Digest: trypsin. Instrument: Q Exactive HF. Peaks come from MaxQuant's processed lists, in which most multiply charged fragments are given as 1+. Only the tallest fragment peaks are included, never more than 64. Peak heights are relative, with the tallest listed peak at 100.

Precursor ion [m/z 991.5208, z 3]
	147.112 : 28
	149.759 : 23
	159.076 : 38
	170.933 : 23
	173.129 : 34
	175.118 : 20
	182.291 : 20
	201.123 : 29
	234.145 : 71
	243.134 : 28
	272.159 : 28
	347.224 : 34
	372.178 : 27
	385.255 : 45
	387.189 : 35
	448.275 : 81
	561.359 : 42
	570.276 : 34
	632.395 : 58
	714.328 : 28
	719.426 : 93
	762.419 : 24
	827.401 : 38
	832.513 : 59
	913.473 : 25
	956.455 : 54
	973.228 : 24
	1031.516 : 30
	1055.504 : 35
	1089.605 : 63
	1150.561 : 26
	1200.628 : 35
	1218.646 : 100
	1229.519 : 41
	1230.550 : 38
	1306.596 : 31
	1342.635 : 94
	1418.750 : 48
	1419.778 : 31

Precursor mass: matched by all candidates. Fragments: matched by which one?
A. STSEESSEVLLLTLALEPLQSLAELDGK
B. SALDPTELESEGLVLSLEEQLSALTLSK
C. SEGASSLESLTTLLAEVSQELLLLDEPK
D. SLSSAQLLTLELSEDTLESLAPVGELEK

Choice B, SALDPTELESEGLVLSLEEQLSALTLSK. b and y ions with a match: 1 for A, 18 for B, 1 for C and 2 for D.

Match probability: 99%
Annotated peaks: 147.112 [y1], 234.145 [y2], 347.224 [y3], 448.275 [y4], 561.359 [y5], 632.395 [y6], 719.426 [y7], 832.513 [y8], 1089.605 [y10], 1218.646 [y11], 1418.750 [y13], 159.076 [b2], 272.159 [b3], 387.189 [b4], 714.328 [b7], 827.401 [b8], 956.455 [b9], 1342.635 [b13], 1200.628 [y11-H2O], 173.129 [int LS-CO], 201.123 [int LS], 243.134 [int EL], 372.178 [int ELE], 570.276 [int PTELE]